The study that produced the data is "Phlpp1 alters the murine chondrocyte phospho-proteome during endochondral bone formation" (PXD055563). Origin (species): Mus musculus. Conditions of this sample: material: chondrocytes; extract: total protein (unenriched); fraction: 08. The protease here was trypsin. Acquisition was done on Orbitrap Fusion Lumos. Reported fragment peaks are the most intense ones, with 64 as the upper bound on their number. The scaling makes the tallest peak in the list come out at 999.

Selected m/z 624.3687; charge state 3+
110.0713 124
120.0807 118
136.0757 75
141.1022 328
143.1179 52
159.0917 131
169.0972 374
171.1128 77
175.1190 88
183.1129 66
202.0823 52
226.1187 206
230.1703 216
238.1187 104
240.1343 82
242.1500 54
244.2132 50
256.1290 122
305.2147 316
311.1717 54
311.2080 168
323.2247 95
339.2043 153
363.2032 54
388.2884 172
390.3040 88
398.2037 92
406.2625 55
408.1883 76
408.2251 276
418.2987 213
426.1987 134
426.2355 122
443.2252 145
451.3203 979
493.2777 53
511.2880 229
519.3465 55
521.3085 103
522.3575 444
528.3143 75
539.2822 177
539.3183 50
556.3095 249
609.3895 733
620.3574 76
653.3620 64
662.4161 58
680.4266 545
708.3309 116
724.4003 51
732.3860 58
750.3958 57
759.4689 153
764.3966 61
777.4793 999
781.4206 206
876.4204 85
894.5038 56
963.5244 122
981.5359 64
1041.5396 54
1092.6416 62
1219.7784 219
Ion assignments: 451.3203 y1 +K[TMTpro] | 522.3575 y2 +A | 609.3895 y3 +S | 680.4266 y4 +A | 777.4793 y5 +P | 171.1128 b2 +LG | 242.1500 b3 +A | 443.2252 b5 +SN | 556.3095 b6 +L | 653.3620 b7 +P | 724.4003 b8 +A | 781.4206 b9 +G | 894.5038 b10 +I | 981.5359 b11 +S | 662.4161 y4-H2O | 759.4689 y5-H2O | 311.1717 b4-H2O | 426.1987 b5-NH3 | 539.2822 b6-NH3 | 764.3966 b9-NH3 | 963.5244 b11-H2O | 143.1179 a2 | 528.3143 a6 | 141.1022 int. PA-CO | 169.0972 int. PA | 202.0823 int. SN | 226.1187 int. PAG | 238.1187 int. PAS-H2O | 256.1290 int. PAS | 339.2043 int. LPAG | 426.2355 int. PAGIS | 539.3183 int. PAGISL | 305.2147 whole tag
Peptide call: LGASNLPAGISLPASAK[TMTpro] - 99%
Modified residues: a TMTpro tag on K17
Elemental formula: C77[13C]7H144N20[15N]2O25
Intensity explained: 68%
Backbone bonds with an ion: 14 of 16
Protein match: Amino acid transporter heavy chain SLC3A2 (Slc3a2, P10852)
Location: 471-487
Protein's organism: Mus musculus
Residues whose order the peaks leave open: L1-G2, S4-N5